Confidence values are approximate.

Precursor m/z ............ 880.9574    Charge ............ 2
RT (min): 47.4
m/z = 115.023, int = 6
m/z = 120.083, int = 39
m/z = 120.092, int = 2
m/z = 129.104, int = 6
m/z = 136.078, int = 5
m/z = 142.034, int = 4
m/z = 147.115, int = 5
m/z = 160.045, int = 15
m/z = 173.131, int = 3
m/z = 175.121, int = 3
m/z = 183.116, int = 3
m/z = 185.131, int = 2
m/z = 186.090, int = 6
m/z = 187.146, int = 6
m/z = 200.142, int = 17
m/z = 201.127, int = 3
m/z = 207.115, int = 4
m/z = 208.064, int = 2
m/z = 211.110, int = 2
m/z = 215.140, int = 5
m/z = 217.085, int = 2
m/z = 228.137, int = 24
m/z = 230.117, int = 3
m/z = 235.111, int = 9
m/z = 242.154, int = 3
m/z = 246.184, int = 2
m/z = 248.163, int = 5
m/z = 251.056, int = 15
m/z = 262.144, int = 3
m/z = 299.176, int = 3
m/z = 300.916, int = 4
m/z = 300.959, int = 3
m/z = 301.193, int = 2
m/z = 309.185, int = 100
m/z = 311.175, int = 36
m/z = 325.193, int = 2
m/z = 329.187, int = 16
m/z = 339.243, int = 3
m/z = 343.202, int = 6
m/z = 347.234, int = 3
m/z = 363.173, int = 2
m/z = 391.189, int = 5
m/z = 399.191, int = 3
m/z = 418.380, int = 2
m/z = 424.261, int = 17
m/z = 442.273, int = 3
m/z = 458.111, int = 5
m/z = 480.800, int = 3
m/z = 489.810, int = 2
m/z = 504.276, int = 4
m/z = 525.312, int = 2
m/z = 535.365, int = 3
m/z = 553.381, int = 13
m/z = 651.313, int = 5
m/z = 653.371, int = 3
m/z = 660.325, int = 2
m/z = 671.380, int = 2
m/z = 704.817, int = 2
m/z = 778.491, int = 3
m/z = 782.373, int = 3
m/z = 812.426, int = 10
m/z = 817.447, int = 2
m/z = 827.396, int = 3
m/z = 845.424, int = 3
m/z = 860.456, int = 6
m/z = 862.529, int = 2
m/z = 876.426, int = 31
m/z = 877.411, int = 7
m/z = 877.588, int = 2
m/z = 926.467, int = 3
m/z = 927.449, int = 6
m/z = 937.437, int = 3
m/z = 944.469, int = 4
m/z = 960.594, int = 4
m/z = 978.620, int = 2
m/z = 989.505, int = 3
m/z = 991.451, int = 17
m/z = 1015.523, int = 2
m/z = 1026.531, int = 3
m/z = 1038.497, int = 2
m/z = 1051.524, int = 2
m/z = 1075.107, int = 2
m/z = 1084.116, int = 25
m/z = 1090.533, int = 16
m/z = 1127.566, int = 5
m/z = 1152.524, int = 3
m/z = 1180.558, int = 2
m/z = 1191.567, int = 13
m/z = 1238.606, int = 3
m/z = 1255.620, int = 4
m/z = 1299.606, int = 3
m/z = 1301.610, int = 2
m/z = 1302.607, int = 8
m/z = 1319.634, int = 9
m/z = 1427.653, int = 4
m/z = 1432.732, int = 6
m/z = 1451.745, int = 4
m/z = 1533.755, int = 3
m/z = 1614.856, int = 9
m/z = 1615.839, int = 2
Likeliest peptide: NLTIQTVDPQM[Oxidation]IEDK
How sure: 0.99
Not ruled out: none found
Bonds covered: 12 of 14; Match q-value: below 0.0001; Protein match: ATP-dependent Clp protease ATP-binding subunit (CKN69_08040, A0A5F0MEA2); Position in protein: 340-354; Protein's organism: Carnobacterium divergens; Measured neutral mass: 1759.900 Da; Stretches of unproven order: N1-L2, P9-Q10
Peak identities:
311.18,b3-H2O
876.43,y7
228.14,b2
200.14,a2
424.26,b4-H2O
991.45,y8
1090.53,y9
329.19,b3
1191.57,y10
812.43,y7-CH4SO
1319.63,y11
1302.61,y11-NH3
927.45,y8-CH4SO
129.10,y1-H2O
1432.73,y12
343.20,int(TIQ)
147.12,y1
651.31,y5
391.19,y3
504.28,y4
262.14,y2
1533.76,y13
653.37,b6-H2O
1026.53,y9-CH4SO
442.27,b4
325.19,int(TIQ-H2O)
671.38,b6
660.33,y11 2+
301.19,a3
1301.61,y11-H2O
211.11,b2-NH3

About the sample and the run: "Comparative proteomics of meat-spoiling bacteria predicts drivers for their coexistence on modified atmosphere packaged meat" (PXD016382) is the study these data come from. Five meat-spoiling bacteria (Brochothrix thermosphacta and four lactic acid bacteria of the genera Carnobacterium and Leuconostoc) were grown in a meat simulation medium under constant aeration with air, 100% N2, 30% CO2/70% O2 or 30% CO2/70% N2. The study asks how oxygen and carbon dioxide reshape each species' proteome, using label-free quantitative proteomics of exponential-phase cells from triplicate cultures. Recorded for this sample: material: bacterial cells; medium: meat simulation medium; time: exponential growth phase. The digest was prepared with trypsin. Mass spectrometer: Q Exactive HF-X. Fragmentation method: HCD.